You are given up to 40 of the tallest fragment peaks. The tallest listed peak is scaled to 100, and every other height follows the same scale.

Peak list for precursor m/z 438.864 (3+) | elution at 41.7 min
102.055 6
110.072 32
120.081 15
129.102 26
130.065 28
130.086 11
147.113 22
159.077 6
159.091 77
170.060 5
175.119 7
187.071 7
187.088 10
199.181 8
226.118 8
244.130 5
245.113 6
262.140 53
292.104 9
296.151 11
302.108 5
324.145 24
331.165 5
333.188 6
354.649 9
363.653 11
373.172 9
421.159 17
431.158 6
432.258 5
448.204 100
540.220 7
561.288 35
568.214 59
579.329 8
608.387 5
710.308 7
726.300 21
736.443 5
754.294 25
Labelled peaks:
147.113: y1 +K
262.140: y2 +D
448.204: y4 +GE
561.288: y5 +L
324.145: b2 +HW
568.214: b4 +DE
754.294: b5 +W
129.102: y1-H2O
130.086: y1-NH3
244.130: y2-H2O
245.113: y2-NH3
373.172: y3-H2O
187.088: y3-H2O²⁺
421.159: b3-H2O
296.151: a2
540.220: a4
726.300: a5
159.077: int. GE-CO
187.071: int. GE
431.158: int. WDE
102.055: imm(E)
110.072: imm(H)
159.091: imm(W)
Shortlist:
  HWDEWLGEDK: 0.99
Modified residues: none | Calculated monoisotopic mass: 1313.5677 Da | Explained intensity: 80% | Cleavages seen: 6 of 9 | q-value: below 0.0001 | Precursor neutral mass: 1313.570 Da | Order not shown by the fragments: H1-W2, D3-E4, G7-E8
Likely also present: GALRPLQFVSAR, 3+, precursor 438.93. Ions: y1 175.119, y3 333.188, y4 432.258, b6 608.387, b7 736.443

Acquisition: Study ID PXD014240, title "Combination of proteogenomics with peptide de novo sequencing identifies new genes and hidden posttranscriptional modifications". Species: Sordaria macrospora. The sample: strain: R19027 (wild type); genotype: wild type; genome: PRJNA391581; material: mycelium; time: 7 days; medium: BMM liquid medium; method: trypsin digestion, pH 8. The peptides come from proteins digested with trypsin.